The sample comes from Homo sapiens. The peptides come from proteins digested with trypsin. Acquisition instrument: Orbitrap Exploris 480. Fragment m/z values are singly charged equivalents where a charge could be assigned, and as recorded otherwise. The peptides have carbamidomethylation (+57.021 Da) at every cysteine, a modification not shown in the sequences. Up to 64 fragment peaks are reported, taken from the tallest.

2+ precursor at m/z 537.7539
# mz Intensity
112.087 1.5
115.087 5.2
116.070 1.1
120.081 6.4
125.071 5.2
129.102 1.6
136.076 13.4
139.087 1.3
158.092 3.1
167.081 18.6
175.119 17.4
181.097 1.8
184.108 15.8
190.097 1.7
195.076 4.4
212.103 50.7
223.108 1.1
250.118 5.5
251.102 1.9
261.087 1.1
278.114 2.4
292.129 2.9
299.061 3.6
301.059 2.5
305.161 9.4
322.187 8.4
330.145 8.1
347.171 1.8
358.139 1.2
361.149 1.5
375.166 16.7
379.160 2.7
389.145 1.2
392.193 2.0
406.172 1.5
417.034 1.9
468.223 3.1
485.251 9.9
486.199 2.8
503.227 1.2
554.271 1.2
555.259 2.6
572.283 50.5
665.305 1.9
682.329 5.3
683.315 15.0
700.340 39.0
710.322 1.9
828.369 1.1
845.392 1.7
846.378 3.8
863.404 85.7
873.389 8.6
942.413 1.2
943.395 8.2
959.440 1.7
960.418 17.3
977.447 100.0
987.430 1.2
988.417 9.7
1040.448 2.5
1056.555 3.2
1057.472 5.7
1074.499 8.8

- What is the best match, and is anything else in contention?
  PNYQSYFR (confidence 99%)

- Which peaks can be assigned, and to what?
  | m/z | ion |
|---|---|
| 175.119 | y1 |
| 322.187 | y2 |
| 485.251 | y3 |
| 572.283 | y4 |
| 700.340 | y5 |
| 863.404 | y6 |
| 977.447 | y7 |
| 212.103 | b2 |
| 375.166 | b3 |
| 503.227 | b4 |
| 158.092 | y1-NH3 |
| 305.161 | y2-NH3 |
| 468.223 | y3-NH3 |
| 554.271 | y4-H2O |
| 555.259 | y4-NH3 |
| 682.329 | y5-H2O |
| 683.315 | y5-NH3 |
| 845.392 | y6-H2O |
| 846.378 | y6-NH3 |
| 959.440 | y7-H2O |
| 960.418 | y7-NH3 |
| 195.076 | b2-NH3 |
| 358.139 | b3-NH3 |
| 486.199 | b4-NH3 |
| 184.108 | a2 |
| 347.171 | a3 |
| 1074.499 | parent |
| 223.108 | internal-SY-CO |
| 250.118 | internal-NY-CO |
| 251.102 | internal-SY |
| 278.114 | internal-NY |
| 292.129 | internal-YQ |
| 361.149 | internal-YQS-H2O |
| 379.160 | internal-YQS |
| 406.172 | internal-NYQ |
| 112.087 | R-NH3 immonium |
| 120.081 | F immonium |
| 136.076 | Y immonium |

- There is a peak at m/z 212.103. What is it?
  Peak m/z 212.103 -> b2: the first 2 residues (PN), charge 1+.

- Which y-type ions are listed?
  y1, y2, y3, y4, y5, y6 and y7.